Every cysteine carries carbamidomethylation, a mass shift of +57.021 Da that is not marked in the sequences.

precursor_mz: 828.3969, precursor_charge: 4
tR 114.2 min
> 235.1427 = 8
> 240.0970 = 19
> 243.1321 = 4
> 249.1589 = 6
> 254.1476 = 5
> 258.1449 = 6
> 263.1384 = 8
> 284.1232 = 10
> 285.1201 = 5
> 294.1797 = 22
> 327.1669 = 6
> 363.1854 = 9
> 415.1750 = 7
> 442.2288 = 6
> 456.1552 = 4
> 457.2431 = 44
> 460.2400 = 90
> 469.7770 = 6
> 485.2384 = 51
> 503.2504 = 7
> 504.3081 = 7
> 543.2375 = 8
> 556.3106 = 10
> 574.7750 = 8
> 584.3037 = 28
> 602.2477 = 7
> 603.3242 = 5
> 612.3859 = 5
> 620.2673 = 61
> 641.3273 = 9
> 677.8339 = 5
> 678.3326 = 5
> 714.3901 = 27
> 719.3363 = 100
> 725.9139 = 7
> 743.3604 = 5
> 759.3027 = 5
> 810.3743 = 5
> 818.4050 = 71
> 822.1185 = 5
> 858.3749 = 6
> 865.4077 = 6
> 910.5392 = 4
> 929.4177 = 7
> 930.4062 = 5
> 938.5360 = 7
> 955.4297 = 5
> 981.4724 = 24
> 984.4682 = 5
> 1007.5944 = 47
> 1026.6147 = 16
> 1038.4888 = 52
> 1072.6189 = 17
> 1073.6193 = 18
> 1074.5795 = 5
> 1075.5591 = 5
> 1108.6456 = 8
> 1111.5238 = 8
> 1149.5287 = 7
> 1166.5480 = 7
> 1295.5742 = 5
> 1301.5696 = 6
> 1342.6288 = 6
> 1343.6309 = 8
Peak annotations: 235.1427: YV-CO internal | 243.1321: LE internal | 258.1449: y2-H2O | 263.1384: YV internal | 363.1854: y3 | 442.2288: y4-H2O | 460.2400: y4 | 485.2384: b4-H2O | 503.2504: b4 | 574.7750: y10-H2O++ | 584.3037: b5-H2O | 620.2673: y5 | 641.3273: b6-H2O | 719.3363: y6 | 818.4050: y7 | 981.4724: y8 | 1038.4888: y9 | 1149.5287: y10-NH3 | 1166.5480: y10 | 1295.5742: y11 | 1342.6288: b12-H2O | 1343.6309: b12-H2O isotope
Best match: EPLYVGVDDDKEVATVDGLEQGYVVCPSEK - 0.90
Theoretical neutral mass: 3309.5599 Da | Precursor error: -0.4 ppm | Bond coverage: 10 of 29 | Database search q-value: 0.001 | Observed mass: 3309.558 Da | Order not shown by the fragments: E1-Y4, V5-L19, S28-K30

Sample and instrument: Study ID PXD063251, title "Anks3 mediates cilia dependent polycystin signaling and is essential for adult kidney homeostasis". The analysed material came from Mus musculus. Conditions of this sample: strain: Pkd1 flox/flox; Pax8rtTA; TetOCre; material: primary kidney cell culture; extract: anti-Anks3 immunoprecipitate, 75 kDa gel band. Digestion: trypsin. Measurements were performed with Q Exactive Plus as the instrument.